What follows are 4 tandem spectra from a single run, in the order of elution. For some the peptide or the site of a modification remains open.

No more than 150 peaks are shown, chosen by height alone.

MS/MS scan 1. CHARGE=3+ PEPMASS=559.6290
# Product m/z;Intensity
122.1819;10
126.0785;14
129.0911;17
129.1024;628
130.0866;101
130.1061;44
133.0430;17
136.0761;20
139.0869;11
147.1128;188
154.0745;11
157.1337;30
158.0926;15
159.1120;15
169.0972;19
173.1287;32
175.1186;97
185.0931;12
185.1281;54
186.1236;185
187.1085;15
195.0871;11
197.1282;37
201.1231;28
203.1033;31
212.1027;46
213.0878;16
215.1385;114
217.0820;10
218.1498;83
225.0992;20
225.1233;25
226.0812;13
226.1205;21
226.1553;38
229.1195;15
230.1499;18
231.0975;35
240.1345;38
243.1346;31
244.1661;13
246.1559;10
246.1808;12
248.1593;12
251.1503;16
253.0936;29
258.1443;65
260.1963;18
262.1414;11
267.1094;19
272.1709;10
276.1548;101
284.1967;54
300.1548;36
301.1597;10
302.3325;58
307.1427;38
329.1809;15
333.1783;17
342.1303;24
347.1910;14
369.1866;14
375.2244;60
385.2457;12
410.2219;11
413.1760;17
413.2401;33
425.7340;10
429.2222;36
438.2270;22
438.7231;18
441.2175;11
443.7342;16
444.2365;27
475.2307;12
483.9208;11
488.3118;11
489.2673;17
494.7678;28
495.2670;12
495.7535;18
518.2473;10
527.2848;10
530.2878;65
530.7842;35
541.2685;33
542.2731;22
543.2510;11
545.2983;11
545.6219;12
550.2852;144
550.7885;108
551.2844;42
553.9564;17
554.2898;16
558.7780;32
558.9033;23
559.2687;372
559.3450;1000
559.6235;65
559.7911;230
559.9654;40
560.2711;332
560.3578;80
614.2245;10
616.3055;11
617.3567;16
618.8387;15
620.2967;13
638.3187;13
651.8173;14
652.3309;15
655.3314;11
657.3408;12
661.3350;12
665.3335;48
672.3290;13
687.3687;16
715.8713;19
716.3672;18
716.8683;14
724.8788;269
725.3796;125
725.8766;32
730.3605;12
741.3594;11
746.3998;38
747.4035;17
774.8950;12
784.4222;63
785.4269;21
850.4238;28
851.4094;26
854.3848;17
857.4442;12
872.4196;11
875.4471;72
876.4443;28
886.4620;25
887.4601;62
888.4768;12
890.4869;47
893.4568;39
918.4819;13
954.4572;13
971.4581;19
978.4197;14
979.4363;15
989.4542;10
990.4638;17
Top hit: (carb)-GKPDRAPQPKPDEAK
Conf.: fairly confident
Fragment annotation:
* 147.1128 = y1
* 218.1498 = y2
* 347.1910 = y3
* 687.3687 = y6
* 784.4222 = y7
* 618.8387 = y11++
* 724.8788 = y13++
* 893.4568 = b8
* 495.7535 = b9++
* 730.3605 = b13++
* 129.1024 = y1-H2O
* 130.0866 = y1-NH3
* 201.1231 = y2-NH3
* 329.1809 = y3-H2O
* 541.2685 = y5-H2O
* 715.8713 = y13-H2O++
* 212.1027 = b2-NH3
* 875.4471 = b8-H2O
* 438.2270 = b8-H2O++
* 438.7231 = b8-NH3++
* 657.3408 = b12-NH3++
* 553.9564 = precursor-NH3+++
* 342.1303 = internal-PDE
* 369.1866 = internal-PDR
* 638.3187 = internal-PKPDEA
* 665.3335 = internal-PDRAPQ
* 130.1061 = y1-H2O 13C
* 542.2731 = y5-H2O 13C
* 554.2898 = precursor-NH3+++ 13C
* 716.3672 = y13-H2O++ 13C
* 716.8683 = y13-H2O++ 13C2
* 725.3796 = y13++ 13C
* 725.8766 = y13++ 13C2
* 785.4269 = y7 13C
* 876.4443 = b8-H2O 13C

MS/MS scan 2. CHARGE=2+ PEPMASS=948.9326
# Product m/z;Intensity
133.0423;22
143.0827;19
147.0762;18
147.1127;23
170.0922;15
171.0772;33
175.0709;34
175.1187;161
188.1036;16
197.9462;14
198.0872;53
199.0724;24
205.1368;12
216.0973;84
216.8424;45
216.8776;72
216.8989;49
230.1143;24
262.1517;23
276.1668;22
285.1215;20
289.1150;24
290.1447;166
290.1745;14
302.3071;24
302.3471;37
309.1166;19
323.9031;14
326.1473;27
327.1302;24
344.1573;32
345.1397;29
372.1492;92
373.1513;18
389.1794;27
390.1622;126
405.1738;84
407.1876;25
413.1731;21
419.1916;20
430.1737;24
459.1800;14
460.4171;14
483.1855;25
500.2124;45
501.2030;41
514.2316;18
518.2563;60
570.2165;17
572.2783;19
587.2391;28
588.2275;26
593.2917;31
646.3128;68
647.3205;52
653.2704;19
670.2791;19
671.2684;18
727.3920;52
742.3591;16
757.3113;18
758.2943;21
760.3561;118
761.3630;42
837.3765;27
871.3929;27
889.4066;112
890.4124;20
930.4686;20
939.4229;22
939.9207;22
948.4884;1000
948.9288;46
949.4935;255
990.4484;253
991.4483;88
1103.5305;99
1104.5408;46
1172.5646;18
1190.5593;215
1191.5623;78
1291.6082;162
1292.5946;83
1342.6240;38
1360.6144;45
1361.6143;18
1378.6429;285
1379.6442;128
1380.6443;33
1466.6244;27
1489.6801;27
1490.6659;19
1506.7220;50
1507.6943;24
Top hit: SSNTQSTSLTENQLDDR isolated at M+1
Conf.: confident
Fragment annotation:
* 175.1187 = y1
* 290.1447 = y2
* 405.1738 = y3
* 518.2563 = y4
* 646.3128 = y5
* 760.3561 = y6
* 889.4066 = y7
* 990.4484 = y8
* 1103.5305 = y9
* 1190.5593 = y10
* 1291.6082 = y11
* 1378.6429 = y12
* 175.0709 = b2
* 289.1150 = b3
* 390.1622 = b4
* 871.3929 = y7-H2O
* 1172.5646 = y10-H2O
* 1489.6801 = y13-NH3
* 372.1492 = b4-H2O
* 500.2124 = b5-H2O
* 587.2391 = b6-H2O
* 588.2275 = b6-NH3
* 147.0762 = a2
* 939.4229 = precursor-H2O++
* 188.1036 = internal-NT-CO
* 198.0872 = internal-NT-H2O
* 216.0973 = internal-NT
* 230.1143 = internal-TQ
* 326.1473 = internal-NTQ-H2O
* 327.1302 = internal-TEN-H2O
* 344.1573 = internal-NTQ
* 345.1397 = internal-TEN
* 373.1513 = b4-H2O 13C
* 647.3205 = y5 13C
* 761.3630 = y6 13C
* 890.4124 = y7 13C
* 939.9207 = precursor-H2O++ 13C
* 991.4483 = y8 13C
* 1104.5408 = y9 13C
* 1191.5623 = y10 13C
* 1379.6442 = y12 13C
* 1380.6443 = y12 13C2

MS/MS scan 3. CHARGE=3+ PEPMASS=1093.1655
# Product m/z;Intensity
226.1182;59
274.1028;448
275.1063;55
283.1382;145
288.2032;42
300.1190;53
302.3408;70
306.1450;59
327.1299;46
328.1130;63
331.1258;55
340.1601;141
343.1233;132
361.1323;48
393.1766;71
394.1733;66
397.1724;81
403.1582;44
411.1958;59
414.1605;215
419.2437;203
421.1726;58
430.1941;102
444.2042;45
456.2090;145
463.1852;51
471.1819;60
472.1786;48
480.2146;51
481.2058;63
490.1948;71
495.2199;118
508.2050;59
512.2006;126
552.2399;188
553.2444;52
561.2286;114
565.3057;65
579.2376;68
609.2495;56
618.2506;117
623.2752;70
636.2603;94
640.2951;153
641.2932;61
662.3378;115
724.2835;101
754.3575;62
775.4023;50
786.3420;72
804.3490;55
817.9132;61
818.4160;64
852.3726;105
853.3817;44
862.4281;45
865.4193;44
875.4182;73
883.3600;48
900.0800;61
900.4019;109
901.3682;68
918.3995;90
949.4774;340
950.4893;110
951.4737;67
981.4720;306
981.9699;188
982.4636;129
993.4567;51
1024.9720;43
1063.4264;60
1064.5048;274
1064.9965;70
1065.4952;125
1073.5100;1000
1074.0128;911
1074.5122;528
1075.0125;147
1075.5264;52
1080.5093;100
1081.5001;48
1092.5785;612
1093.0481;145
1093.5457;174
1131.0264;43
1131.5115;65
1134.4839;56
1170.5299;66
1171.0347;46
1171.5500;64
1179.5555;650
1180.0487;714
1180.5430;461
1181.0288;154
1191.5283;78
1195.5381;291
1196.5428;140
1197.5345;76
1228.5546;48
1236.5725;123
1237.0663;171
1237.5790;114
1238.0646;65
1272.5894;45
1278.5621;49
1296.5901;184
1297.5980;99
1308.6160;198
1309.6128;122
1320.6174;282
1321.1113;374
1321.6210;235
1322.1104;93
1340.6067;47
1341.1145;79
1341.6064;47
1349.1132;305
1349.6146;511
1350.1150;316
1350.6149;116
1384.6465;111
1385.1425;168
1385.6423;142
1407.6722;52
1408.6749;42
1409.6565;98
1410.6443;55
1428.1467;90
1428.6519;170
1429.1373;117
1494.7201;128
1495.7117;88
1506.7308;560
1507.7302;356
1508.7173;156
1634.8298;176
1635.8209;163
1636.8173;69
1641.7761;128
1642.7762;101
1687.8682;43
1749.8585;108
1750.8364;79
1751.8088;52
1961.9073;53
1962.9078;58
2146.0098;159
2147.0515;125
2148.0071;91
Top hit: SDAFSAGPANPDPSPDDKPLTMDSSIQDMLR isolated at M+2
Conf.: confident
Fragment annotation:
* 288.2032 = y2
* 419.2437 = y3
* 662.3378 = y5
* 775.4023 = y6
* 862.4281 = y7
* 949.4774 = y8
* 1064.5048 = y9
* 1195.5381 = y10
* 1296.5901 = y11
* 1409.6565 = y12
* 1506.7308 = y13
* 1634.8298 = y14
* 817.9132 = y14++
* 1749.8585 = y15
* 875.4182 = y15++
* 1961.9073 = y17
* 981.4720 = y17++
* 1024.9720 = y18++
* 2146.0098 = y19
* 1073.5100 = y19++
* 1131.0264 = y20++
* 1179.5555 = y21++
* 1236.5725 = y22++
* 1320.6174 = y24++
* 1349.1132 = y25++
* 1384.6465 = y26++
* 1428.1467 = y27++
* 274.1028 = b3
* 421.1726 = b4
* 508.2050 = b5
* 579.2376 = b6
* 636.2603 = b7
* 804.3490 = b9
* 918.3995 = b10
* 1278.5621 = y11-H2O
* 640.2951 = y11-NH3++
* 1170.5299 = y21-H2O++
* 1340.6067 = y25-NH3++
* 403.1582 = b4-H2O
* 490.1948 = b5-H2O
* 561.2286 = b6-H2O
* 618.2506 = b7-H2O
* 786.3420 = b9-H2O
* 900.4019 = b10-H2O
* 901.3682 = b10-NH3
* 393.1766 = a4
* 226.1182 = internal-AGP
* 283.1382 = internal-PAN
* 300.1190 = internal-DPS
* 306.1450 = internal-AFS
* 327.1299 = internal-NPD
* 328.1130 = internal-PDD
* 340.1601 = internal-GPAN
* 397.1724 = internal-PDPS
* 456.2090 = internal-PDDK
* 495.2199 = internal-PANPD
* 512.2006 = internal-PSPDD
* 609.2495 = internal-PDPSPD
* 275.1063 = b3 13C
* 818.4160 = y14++ 13C
* 950.4893 = y8 13C
* 981.9699 = y17++ 13C
* 982.4636 = y17++ 13C2
* 1074.0128 = y19++ 13C
* 1074.5122 = y19++ 13C2
* 1075.0125 = y19++ 13C3
* 1171.0347 = y21-H2O++ 13C
* 1180.0487 = y21++ 13C
* 1180.5430 = y21++ 13C2
* 1196.5428 = y10 13C
* 1237.0663 = y22++ 13C
* 1297.5980 = y11 13C
* 1321.1113 = y24++ 13C
* 1321.6210 = y24++ 13C2
* 1341.1145 = y25-NH3++ 13C
* 1341.6064 = y25-NH3++ 13C2
* 1349.6146 = y25++ 13C
* 1350.1150 = y25++ 13C2
* 1350.6149 = y25++ 13C3
* 1385.1425 = y26++ 13C
* 1385.6423 = y26++ 13C2
* 1428.6519 = y27++ 13C
* 1507.7302 = y13 13C
* 1635.8209 = y14 13C
* 1636.8173 = y14 13C2
* 1962.9078 = y17 13C

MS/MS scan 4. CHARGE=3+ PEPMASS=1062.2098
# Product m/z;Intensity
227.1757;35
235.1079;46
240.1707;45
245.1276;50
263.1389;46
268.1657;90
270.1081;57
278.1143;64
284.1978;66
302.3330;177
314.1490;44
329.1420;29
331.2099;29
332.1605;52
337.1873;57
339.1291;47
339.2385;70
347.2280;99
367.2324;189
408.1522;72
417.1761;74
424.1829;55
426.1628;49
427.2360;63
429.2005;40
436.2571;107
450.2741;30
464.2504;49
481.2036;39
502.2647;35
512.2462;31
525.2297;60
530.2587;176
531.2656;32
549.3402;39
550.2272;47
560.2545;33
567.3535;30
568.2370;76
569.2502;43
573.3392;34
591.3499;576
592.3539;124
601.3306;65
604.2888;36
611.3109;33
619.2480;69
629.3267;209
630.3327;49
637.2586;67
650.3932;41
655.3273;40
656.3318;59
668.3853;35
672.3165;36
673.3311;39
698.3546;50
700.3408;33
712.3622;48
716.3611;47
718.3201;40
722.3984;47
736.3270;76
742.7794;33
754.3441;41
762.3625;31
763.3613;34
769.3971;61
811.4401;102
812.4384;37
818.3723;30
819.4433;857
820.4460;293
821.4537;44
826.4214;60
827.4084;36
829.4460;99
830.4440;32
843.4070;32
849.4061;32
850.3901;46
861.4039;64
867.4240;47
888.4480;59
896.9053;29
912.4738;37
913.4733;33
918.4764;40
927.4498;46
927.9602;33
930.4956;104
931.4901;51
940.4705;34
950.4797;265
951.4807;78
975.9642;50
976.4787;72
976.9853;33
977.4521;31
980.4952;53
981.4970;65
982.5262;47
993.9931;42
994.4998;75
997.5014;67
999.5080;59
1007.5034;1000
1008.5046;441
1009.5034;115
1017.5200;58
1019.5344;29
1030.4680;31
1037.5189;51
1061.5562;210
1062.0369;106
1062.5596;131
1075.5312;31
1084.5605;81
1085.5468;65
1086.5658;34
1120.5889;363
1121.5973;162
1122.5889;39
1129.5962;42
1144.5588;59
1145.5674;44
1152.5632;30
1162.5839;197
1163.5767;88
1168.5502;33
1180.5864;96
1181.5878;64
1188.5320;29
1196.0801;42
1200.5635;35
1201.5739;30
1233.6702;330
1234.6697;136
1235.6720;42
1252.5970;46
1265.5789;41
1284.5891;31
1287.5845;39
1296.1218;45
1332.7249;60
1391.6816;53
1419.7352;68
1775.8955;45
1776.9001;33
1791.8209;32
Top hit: DFPGLVSLTSYP(ox)NPDGSSVLLGMPMPFSIK isolated at M+2
Conf.: leaning
Alternatives: DFPGLVSLTSYPNP(ox)DGSSVLLGMPMPFSIK isolated at M+2 (doubtful)
The fragments leave the site open.
Fragment annotation (best match):
* 347.2280 = y3
* 591.3499 = y5
* 722.3984 = y6
* 819.4433 = y7
* 950.4797 = y8
* 1007.5034 = y9
* 1120.5889 = y10
* 1233.6702 = y11
* 1332.7249 = y12
* 1775.8955 = y17
* 888.4480 = y17++
* 417.1761 = b4
* 530.2587 = b5
* 629.3267 = b6
* 716.3611 = b7
* 829.4460 = b8
* 930.4956 = b9
* 1017.5200 = b10
* 1180.5864 = b11
* 573.3392 = y5-H2O
* 1168.5502 = y22-H2O++
* 512.2462 = b5-H2O
* 611.3109 = b6-H2O
* 698.3546 = b7-H2O
* 811.4401 = b8-H2O
* 912.4738 = b9-H2O
* 999.5080 = b10-H2O
* 1162.5839 = b11-H2O
* 235.1079 = a2
* 332.1605 = a3
* 502.2647 = a5
* 601.3306 = a6
* 227.1757 = internal-LL
* 245.1276 = internal-FP
* 268.1657 = internal-PGL
* 270.1081 = internal-PDG
* 284.1978 = internal-LLG
* 367.2324 = internal-PGLV
* 560.2545 = internal-PMPFS
* 531.2656 = b5 13C
* 592.3539 = y5 13C
* 630.3327 = b6 13C
* 812.4384 = b8-H2O 13C
* 820.4460 = y7 13C
* 821.4537 = y7 13C2
* 830.4440 = b8 13C
* 913.4733 = b9-H2O 13C
* 951.4807 = y8 13C
* 1008.5046 = y9 13C
* 1009.5034 = y9 13C2
* 1121.5973 = y10 13C
* 1181.5878 = b11 13C
* 1234.6697 = y11 13C
* 1235.6720 = y11 13C2
* 1776.9001 = y17 13C

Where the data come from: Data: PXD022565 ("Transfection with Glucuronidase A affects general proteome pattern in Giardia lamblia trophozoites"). Origin (species): Giardia duodenalis assemblage B. Experimental condition: strain: WBC6; material: trophozoites; genotype: wild type (untransfected); medium: modified TYI-S-33. Protease for the digest: trypsin. The fragmentation method was HCD, and the measurements were made on Q Exactive HF.